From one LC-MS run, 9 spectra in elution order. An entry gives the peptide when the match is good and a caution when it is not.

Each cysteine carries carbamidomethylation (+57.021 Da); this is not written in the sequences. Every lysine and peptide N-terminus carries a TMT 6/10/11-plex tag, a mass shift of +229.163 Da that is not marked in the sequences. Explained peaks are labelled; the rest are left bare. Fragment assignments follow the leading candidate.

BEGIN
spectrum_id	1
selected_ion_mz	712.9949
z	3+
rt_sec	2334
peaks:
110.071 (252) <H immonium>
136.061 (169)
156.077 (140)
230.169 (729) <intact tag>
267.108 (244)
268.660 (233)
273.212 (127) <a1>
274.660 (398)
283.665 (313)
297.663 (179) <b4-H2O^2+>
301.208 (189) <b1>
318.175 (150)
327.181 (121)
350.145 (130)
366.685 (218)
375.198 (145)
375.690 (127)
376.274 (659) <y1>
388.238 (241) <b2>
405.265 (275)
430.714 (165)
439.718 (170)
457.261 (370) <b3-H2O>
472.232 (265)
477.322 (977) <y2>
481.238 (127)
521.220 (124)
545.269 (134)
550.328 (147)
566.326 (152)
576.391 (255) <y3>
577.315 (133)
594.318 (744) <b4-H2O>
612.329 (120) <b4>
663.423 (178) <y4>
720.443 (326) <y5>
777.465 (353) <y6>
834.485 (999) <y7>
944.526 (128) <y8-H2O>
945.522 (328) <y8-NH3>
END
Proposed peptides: {"ASSHS[Phospho]S[Phospho]QTQGGGSVTK": 0.55, "ASSHS[Phospho]SQT[Phospho]QGGGSVTK": 0.10, "ASS[Phospho]HS[Phospho]SQTQGGGSVTK": 0.10, "ASS[Phospho]HSS[Phospho]QTQGGGSVTK": 0.10}
Localization is not certain.
Protein: Prelamin-A/C (LMNA, P02545)

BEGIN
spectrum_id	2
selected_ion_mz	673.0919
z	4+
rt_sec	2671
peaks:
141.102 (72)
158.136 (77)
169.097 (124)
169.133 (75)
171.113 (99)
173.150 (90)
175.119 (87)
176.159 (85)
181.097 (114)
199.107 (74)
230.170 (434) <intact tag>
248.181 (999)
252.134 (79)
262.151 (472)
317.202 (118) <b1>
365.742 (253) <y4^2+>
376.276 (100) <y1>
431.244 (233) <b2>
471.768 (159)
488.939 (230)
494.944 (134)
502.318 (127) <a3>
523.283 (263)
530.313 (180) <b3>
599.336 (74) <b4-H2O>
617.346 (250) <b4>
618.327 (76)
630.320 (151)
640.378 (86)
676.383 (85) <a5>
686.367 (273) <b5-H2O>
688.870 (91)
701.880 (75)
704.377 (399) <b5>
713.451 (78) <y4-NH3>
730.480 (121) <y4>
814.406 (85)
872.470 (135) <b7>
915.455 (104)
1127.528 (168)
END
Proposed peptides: {"SNVSSPAT[Phospho]PTASSSSSTTPTRK": 0.20, "SNVSSPATPTASSSSSTT[Phospho]PTRK": 0.10, "SNVSSPATPTASS[Phospho]SSSTTPTRK": 0.10, "SNVSSPATPTAS[Phospho]SSSSTTPTRK": 0.10, "anything else": 0.50}
Localization is not certain.

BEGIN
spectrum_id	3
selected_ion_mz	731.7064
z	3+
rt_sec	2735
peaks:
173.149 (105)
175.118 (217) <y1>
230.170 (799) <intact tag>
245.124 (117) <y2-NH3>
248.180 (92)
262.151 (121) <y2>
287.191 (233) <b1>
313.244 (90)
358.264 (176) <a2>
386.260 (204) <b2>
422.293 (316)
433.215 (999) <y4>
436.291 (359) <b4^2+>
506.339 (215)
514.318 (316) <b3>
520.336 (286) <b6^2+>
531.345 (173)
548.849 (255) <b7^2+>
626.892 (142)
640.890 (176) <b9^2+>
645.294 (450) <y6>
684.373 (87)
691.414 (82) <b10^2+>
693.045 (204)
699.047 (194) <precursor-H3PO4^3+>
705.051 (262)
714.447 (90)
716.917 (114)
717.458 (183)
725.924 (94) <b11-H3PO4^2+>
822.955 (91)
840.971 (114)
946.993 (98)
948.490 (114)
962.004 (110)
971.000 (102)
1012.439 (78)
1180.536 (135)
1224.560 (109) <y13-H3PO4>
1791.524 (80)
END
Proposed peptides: {"GVQKPAGPSTS[Phospho]PDGNSR": 0.95}
Chemical formula: C83[13C]8H152N25[15N]2O33P
Mass error: -0.9 ppm
Protein: Inactive tyrosine-protein kinase PRAG1 (PRAG1, Q86YV5)

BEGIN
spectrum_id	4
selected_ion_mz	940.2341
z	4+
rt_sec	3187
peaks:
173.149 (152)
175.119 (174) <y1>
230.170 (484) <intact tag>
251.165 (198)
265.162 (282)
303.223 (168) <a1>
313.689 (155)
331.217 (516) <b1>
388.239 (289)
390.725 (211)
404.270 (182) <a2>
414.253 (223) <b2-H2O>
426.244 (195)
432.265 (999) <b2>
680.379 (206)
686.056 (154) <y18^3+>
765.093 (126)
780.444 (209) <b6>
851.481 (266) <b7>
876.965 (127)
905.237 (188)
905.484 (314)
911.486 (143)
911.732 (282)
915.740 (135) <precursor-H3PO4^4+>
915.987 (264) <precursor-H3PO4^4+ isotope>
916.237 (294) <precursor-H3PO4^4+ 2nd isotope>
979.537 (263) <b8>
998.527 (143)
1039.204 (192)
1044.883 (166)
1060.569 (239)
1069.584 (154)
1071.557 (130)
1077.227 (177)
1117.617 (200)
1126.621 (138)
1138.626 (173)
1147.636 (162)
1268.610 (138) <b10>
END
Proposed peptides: {"TTPPPGAQCEVPAS[Phospho]PQRPSRPGALPEQTRPLR": 0.45, "TTPPPGAQCEVPASPQRPSRPGALPEQT[Phospho]RPLR": 0.20, "TTPPPGAQCEVPASPQRPS[Phospho]RPGALPEQTRPLR": 0.20}
Localization is not certain.
Protein: Polyadenylate-binding protein-interacting protein 1 (PAIP1, Q9H074)

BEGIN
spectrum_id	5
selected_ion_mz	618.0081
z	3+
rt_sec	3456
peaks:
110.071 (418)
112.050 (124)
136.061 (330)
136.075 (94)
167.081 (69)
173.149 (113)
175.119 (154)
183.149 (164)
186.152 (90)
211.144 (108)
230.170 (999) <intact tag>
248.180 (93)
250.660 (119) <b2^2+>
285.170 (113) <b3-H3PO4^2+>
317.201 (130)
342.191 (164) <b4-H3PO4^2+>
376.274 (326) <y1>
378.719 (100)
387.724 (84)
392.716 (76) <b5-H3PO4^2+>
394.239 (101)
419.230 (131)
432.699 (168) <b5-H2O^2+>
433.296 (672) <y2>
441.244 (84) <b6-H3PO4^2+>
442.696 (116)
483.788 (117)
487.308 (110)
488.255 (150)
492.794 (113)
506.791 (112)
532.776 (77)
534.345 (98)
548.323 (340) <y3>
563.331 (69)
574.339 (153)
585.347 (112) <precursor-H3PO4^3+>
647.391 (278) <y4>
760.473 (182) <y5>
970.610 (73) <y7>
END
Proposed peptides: {"NRS[Phospho]NTPILVDGK": 0.90, "NRSNT[Phospho]PILVDGK": 0.05}
Localization is not certain.
Chemical formula: C71[13C]8H137N20[15N]2O26P
Mass error: +0.2 ppm
Protein: Glucose-6-phosphate isomerase (GPI, P06744)

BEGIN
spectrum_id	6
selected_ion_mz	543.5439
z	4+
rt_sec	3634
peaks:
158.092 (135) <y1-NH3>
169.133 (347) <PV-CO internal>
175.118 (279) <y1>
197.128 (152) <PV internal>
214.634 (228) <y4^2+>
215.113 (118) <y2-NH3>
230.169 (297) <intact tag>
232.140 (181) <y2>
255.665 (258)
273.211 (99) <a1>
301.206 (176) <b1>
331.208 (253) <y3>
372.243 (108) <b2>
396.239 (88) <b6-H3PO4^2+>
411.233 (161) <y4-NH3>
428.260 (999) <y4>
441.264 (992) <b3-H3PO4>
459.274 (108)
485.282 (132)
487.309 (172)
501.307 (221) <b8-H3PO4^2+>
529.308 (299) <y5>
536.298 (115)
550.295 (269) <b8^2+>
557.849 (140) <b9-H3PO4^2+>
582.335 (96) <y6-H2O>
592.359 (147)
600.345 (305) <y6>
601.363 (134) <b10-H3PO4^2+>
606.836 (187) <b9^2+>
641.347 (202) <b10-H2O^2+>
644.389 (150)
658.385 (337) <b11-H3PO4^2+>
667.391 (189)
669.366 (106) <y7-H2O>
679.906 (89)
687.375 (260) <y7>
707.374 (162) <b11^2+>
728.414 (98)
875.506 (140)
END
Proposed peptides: {"AAS[Phospho]PPRPLLSNASATPVGR": 0.99}
Chemical formula: C88[13C]4H157N27[15N]O30P
Mass error: +0.1 ppm
Protein: Anillin (ANLN, Q9NQW6)

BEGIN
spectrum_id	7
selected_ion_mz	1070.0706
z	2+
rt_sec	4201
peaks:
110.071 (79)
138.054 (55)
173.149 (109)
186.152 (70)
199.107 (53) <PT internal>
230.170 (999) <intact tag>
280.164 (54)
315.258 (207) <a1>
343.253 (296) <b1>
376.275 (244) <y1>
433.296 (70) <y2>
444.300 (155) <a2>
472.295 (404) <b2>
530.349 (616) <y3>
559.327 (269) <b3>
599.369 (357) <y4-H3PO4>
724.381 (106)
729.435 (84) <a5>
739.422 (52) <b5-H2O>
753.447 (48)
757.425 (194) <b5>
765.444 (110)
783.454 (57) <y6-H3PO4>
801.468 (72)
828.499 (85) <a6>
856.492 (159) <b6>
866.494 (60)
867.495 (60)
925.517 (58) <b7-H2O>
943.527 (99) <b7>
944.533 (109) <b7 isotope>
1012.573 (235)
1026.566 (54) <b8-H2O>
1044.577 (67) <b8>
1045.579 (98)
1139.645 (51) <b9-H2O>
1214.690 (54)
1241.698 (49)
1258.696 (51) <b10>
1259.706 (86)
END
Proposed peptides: {"LESPTVSTLTPSS[Phospho]PGK": 0.80, "LESPTVSTLT[Phospho]PSSPGK": 0.15}
Localization is not certain.
Protein: Pyrroline-5-carboxylate reductase 2 (PYCR2, Q96C36)

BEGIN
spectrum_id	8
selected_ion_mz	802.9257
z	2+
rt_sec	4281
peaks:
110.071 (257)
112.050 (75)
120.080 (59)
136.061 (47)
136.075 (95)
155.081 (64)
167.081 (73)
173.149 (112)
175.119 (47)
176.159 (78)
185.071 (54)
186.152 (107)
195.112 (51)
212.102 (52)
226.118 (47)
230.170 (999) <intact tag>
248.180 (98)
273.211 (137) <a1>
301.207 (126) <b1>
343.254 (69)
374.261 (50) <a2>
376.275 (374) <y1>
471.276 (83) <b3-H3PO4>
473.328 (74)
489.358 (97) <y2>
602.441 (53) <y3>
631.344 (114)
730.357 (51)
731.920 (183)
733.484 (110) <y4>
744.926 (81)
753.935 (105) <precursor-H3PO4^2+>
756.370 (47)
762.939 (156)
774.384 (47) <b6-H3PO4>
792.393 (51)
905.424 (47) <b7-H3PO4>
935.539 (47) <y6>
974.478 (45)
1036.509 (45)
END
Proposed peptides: {"ATS[Phospho]TSDMLLK": 0.55, "AT[Phospho]STSDMLLK": 0.25, "ATST[Phospho]SDMLLK": 0.15}
Localization is not certain.
Protein: Pre-mRNA-splicing factor RBM22 (RBM22, Q9NW64)

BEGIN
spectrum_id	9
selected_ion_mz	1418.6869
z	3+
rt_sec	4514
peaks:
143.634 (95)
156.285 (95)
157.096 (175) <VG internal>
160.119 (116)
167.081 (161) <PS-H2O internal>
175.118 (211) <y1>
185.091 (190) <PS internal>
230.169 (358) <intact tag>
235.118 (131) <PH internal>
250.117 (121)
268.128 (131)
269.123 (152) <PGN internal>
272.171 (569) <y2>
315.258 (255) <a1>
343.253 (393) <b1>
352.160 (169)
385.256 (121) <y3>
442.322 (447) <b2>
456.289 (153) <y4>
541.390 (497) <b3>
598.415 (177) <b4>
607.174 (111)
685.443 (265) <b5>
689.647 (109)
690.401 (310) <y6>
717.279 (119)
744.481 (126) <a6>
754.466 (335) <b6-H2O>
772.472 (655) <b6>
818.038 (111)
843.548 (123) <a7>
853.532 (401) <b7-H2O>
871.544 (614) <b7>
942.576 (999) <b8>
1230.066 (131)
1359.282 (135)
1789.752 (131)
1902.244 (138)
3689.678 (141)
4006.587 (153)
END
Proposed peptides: {"IVVGSSVAPGNTAPS[Phospho]PSSPTSPTSDATTSLEMNNPHAIPR": 0.15, "IVVGSSVAPGNTAPSPSSPTS[Phospho]PTSDATTSLEMNNPHAIPR": 0.15, "IVVGSSVAPGNTAPSPSS[Phospho]PTSPTSDATTSLEMNNPHAIPR": 0.15, "IVVGSSVAPGNTAPSPSSPTSPTSDATTS[Phospho]LEMNNPHAIPR": 0.10, "anything else": 0.45}
Localization is not certain.

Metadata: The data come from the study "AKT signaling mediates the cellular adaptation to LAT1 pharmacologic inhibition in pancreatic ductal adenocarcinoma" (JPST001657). Source organism: Homo sapiens. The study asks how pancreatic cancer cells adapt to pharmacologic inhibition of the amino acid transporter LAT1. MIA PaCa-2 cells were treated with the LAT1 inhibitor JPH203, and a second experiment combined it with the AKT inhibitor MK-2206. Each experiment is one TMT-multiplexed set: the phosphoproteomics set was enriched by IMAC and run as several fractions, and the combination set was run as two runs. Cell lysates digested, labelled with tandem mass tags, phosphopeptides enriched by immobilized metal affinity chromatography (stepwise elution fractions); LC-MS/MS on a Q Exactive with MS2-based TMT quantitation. Digestion protease: trypsin. The mass spectrometer used for acquisition was Q Exactive.